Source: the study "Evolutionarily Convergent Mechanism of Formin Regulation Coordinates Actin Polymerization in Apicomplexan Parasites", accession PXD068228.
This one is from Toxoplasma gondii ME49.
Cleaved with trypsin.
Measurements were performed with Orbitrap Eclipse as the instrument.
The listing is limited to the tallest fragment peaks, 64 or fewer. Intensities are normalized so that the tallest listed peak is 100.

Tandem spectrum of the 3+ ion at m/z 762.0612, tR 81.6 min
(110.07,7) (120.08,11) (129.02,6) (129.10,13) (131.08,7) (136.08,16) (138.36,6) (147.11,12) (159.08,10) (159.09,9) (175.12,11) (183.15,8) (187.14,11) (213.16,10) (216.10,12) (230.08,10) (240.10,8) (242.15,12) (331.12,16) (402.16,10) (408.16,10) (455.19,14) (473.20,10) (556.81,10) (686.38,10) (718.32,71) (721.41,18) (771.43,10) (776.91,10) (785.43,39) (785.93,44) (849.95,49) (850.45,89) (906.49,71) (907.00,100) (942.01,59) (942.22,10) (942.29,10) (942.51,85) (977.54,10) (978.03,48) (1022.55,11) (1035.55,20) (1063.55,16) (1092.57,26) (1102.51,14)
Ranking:
1. TGGDAALEQALFAGVQTPERPR (high)
PTMs: none; Molecular formula: C98H158N30O33; Monoisotopic mass: 2283.1608 Da; Mass error: +0.4 ppm; Bonds covered: 9 of 21; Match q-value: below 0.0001; Protein match: Uncharacterized protein (TGME49_248130, S8EVD1); Protein positions: 212-233; Observed mass: 2283.162 Da; Order not shown by the fragments: T1-G2, A10-P21
Ion assignments:
175.12 y1
721.41 y13^2
785.43 y14^2
849.95 y15^2
906.49 y16^2
942.01 y17^2
977.54 y18^2
1063.55 y20^2
159.08 b2
216.10 b3
331.12 b4
402.16 b5
473.20 b6
1022.55 y9-NH3
776.91 y14-NH3^2
455.19 b6-H2O
131.08 a2
230.08 internal GGD
120.08 F immonium
785.93 y14^2 isotope
850.45 y15^2 isotope
907.00 y16^2 isotope
942.51 y17^2 isotope